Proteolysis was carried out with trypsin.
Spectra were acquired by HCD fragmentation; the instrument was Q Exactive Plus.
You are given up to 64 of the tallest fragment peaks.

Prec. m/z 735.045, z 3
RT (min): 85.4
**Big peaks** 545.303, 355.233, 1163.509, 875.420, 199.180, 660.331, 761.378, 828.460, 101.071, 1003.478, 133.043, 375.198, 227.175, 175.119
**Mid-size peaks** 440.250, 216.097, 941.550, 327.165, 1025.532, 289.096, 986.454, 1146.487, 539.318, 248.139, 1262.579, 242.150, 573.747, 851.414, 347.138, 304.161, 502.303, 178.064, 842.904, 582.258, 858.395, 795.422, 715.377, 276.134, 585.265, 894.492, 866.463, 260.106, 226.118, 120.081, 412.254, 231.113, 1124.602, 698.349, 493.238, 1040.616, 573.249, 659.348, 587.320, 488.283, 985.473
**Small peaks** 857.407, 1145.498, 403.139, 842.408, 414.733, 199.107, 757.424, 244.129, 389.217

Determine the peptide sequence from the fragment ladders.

Since the precursor at m/z 735.045 has charge 3+, its neutral mass is 2202.113 Da.

y series, read from the C-terminus, starting from water plus a proton (19.018):
y1 175.119: +156.101 = R
y2 304.161: +129.042 = E
y3 375.198: +71.037 = A
y4 488.283: +113.085 = L/I
y5 545.303: +57.020 = G
y6 660.331: +115.028 = D
y7 761.378: +101.047 = T
y8 875.420: +114.042 = N
y9 1003.478: +128.058 = Q
y10 1163.509: +160.031 = C(+57.02)
y11 1262.579: +99.070 = V
From the end of the y ladder to the whole peptide (MH+): 940.54 = residues left unassigned

Starting from a proton (1.007), the b series reads from the N-terminus:
b2 227.175: +226.168 = a gap consistent with L/I + L/I
b3 355.233: +128.058 = Q
b4 502.303: +147.070 = F
b(n) 757.424: +255.121 = residues left unassigned
b(n) 828.460: +71.036 = A
b(n) 941.550: +113.090 = L/I
b(n) 1040.616: +99.066 = V

Reading, N- to C-terminus: <226.168>QF<255.121>ALVC(cam)QNTDGLAER (unresolved stretches are given as masses). Mass does not tell L from I, so L stands for either.

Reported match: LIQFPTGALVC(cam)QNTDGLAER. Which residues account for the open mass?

Gap 226.168 -> LI (226.168)
Gap 255.121 -> PTG (255.122)
Its calculated mass is 2202.110 Da, and the precursor gives 2202.113.

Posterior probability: 99%
Identified fragments:
175.119 y1
304.161 y2
375.198 y3
488.283 y4
545.303 y5
660.331 y6
761.378 y7
875.420 y8
1003.478 y9
1163.509 y10
582.258 y10²⁺
1262.579 y11
851.414 y16²⁺
227.175 b2
355.233 b3
502.303 b4
757.424 b7
828.460 b8
941.550 b9
1040.616 b10
857.407 y8-H2O
858.395 y8-NH3
985.473 y9-H2O
986.454 y9-NH3
493.238 y9-H2O²⁺
1145.498 y10-H2O
1146.487 y10-NH3
573.249 y10-H2O²⁺
573.747 y10-NH3²⁺
842.408 y16-H2O²⁺
842.904 y16-NH3²⁺
199.180 a2
199.107 int(PT)
242.150 int(IQ)
248.139 int(QF-CO)
260.106 int(VC(cam))
276.134 int(QF)
289.096 int(C(cam)Q)
327.165 int(PTGA)
389.217 int(IQF)
403.139 int(C(cam)QN)
440.250 int(PTGAL)
539.318 int(PTGALV)
101.071 imm Q
120.081 imm F
133.043 imm C(cam)
Looks chimeric with: TNMVMVFGEITTK (2+), giving b2 216.097, b3 347.138, y7 795.422, y8 894.492, y9 1025.532, y10 1124.602